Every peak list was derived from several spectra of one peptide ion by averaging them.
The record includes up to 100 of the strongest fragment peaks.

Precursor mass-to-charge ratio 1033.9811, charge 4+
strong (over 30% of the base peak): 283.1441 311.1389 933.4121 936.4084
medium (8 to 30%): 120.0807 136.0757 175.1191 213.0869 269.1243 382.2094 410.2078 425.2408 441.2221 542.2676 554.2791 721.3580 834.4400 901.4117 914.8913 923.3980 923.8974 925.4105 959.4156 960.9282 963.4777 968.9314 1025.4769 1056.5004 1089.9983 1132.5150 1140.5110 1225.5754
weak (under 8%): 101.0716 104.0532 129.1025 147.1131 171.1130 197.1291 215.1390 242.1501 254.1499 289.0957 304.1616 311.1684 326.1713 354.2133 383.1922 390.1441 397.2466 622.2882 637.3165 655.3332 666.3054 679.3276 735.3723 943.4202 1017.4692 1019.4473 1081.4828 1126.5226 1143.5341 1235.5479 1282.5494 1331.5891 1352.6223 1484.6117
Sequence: YFVPDVLETC[Carbamidomethyl]QLSMGLTELAPGNLWNTM[Oxidation]PC[Carbamidomethyl]HTHER
Certainty: 50%
Other contenders: YFVPDVLETC[Carbamidomethyl]QLSMGLTELAPGNLW[Oxidation]NTMPC[Carbamidomethyl]HTHER (prob. 45%)
The site of the modification is ambiguous.
Organism: Escherichia coli
Peaks accounted for, assuming the first:
311.1389  b2
283.1441  a2
933.4121  y15++
936.4084  y7
410.2078  b3
136.0757  Imm-Y
901.4117  y15-CH4SO++
968.9314  y16++
213.0869  internal PD
721.3580  b6
1025.4769  y17++
269.1243  internal PGN
834.4400  b7
554.2791  internal PDVLE
1140.5110  y19++
1225.5754  y21++
175.1191  y1
542.2676  y4
120.0807  Imm-F
382.2094  a3
425.2408  internal PDVL
963.4777  b8
441.2221  y3
1089.9983  y18++
622.2882  b5
679.3276  y5
304.1616  y2
104.0532  Imm-M
655.3332  internal PDVLET
197.1291  internal VP
1081.4828  y18-NH3++
289.0957  internal C[Carbamidomethyl]Q
390.1441  internal TC[Carbamidomethyl]Q
1352.6223  b11
215.1390  internal LT
101.0716  Imm-Q
1484.6117  y11
1019.4473  y8-CH4SO
171.1130  internal GL
242.1501  internal QL

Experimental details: Source species: Escherichia coli. The peptide ions were fragmented by HCD.